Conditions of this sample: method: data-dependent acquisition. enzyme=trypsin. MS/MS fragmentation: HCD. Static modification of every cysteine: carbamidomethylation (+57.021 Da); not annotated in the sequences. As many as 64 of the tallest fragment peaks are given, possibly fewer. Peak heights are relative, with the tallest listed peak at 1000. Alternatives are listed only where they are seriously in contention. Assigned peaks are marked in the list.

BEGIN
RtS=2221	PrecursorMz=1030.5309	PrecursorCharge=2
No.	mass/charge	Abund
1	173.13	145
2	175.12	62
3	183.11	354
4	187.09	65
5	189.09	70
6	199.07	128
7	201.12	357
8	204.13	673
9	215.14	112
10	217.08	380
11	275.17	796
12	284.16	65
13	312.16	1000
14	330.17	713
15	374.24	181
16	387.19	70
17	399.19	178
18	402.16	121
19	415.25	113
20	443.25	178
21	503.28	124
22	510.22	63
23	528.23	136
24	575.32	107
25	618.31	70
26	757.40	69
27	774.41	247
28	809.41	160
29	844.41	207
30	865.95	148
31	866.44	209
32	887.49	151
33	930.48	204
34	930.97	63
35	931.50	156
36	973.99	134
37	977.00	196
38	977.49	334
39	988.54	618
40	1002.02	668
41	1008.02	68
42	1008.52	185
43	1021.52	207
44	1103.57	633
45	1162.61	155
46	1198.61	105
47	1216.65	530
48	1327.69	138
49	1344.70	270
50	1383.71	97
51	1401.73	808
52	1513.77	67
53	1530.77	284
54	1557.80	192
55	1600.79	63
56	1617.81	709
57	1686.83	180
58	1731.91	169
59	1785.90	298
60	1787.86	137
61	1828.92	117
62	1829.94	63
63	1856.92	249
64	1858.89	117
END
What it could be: unidentified